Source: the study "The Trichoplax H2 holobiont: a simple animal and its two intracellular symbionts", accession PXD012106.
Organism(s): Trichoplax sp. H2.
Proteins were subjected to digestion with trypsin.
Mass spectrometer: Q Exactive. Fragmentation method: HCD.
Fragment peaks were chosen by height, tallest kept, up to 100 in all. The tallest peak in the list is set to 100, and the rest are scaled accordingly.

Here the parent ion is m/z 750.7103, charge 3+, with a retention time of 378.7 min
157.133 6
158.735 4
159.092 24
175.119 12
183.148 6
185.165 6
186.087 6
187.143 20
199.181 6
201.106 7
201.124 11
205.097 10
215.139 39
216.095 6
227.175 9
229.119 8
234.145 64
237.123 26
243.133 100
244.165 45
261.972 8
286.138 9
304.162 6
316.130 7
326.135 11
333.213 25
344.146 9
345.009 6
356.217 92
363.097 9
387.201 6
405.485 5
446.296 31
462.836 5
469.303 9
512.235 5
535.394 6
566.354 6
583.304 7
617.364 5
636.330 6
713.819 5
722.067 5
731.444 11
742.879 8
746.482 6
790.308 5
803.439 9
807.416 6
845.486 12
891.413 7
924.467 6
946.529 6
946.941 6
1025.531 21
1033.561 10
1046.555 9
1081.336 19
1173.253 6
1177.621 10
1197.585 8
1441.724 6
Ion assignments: 243.133 b2, 356.217 b3, 234.145 y2, 215.139 a2, 446.296 y4, 333.213 y3, 159.092 immonium W, 845.486 y7, 731.444 y6, 1033.561 y9, 1177.621 y11, 469.303 b4, 227.175 IL internal, 891.413 y16++, 316.130 PMS internal, 199.181 IL-CO internal, 566.354 b5, 946.529 y8
Matches:
#1 IEILPMSC[Carbamidomethyl]EGSSTNWVLVSK: high, 99%
Modifications: carbamidomethylation on C8 | Chemical formula: C98H160N24O32S2 | Monoisotopic mass: 2249.1072 Da | Precursor error: +0.8 ppm | From protein: Cupin-like domain-containing protein (TRIADDRAFT_64103, B3S1W2) | Residues: 255-274 | Residues the ladder does not order: I1-E2, M6-E9, G10-S11, W15-V16, S19-K20